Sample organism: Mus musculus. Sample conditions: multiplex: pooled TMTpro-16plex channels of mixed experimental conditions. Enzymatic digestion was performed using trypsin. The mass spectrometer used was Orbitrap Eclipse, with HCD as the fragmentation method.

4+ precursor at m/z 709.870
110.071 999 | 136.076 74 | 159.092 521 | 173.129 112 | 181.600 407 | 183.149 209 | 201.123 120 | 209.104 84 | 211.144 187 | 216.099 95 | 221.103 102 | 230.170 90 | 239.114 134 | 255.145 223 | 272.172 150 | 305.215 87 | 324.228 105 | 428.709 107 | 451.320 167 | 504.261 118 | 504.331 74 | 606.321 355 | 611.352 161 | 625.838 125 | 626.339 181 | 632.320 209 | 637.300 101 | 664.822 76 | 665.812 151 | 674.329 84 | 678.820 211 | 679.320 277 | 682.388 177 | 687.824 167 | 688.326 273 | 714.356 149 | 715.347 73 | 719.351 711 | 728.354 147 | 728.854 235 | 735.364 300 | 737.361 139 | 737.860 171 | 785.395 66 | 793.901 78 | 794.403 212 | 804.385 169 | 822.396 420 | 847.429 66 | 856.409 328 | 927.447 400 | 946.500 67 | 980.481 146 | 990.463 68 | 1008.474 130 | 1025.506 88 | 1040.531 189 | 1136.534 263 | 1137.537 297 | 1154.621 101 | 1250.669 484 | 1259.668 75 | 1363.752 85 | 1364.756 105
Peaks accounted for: 272.172 [y2 +PR], 504.261 [y4 +MT], 632.320 [y5 +Q], 719.351 [y6 +S], 856.409 [y7 +H], 428.709 [y7²⁺], 927.447 [y8 +A], 1040.531 [y9 +L], 1250.669 [y11 +PL], 625.838 [y11²⁺], 1363.752 [y12 +L], 606.321 [b2 +[+304.2071]-WD], 735.364 [b3 +E], 822.396 [b4 +S], 1008.474 [b5 +W], 1136.534 [b6 +Q], 637.300 [b7²⁺ +H], 687.824 [b8²⁺ +T], 737.361 [b9²⁺ +V], 793.901 [b10²⁺ +L], 255.145 [y2-NH3], 804.385 [b4-H2O], 990.463 [b5-H2O], 678.820 [b8-H2O²⁺], 728.354 [b9-H2O²⁺], 785.395 [b10-NH3²⁺], 946.500 [b13-H2O²⁺], 794.403 [a4], 980.481 [a5], 173.129 [internal TV-CO], 183.149 [internal LP-CO], 201.123 [internal TV], 209.104 [internal AH], 211.144 [internal LP], 216.099 [internal SQ], 221.103 [internal HT-H2O], 239.114 [internal HT], 324.228 [internal LPL], 110.071 [immonium H], 159.092 [immonium W], 305.215 [cleaved tag], 626.339 [y11²⁺ 13C], 679.320 [b8-H2O²⁺ 13C], 688.326 [b8²⁺ 13C], 728.854 [b9-H2O²⁺ 13C], 737.860 [b9²⁺ 13C], 1137.537 [b6 13C], 1364.756 [y12 13C]
Best hit: [+304.2071]-WDESWQHTVLPLLAHSQMTPR
Confidence: confident
Chemical formula: C122[13C]7H195N33[15N]2O35S | Explained intensity: 84% | Cleavages seen: 16 of 20 | From protein: Chitobiosyldiphosphodolichol beta-mannosyltransferase (Alg1, Q921Q3) | Measured neutral mass: 2835.451 Da | Stretches of unproven order: W1-D2, P11-L12, M18-T19, P20-R21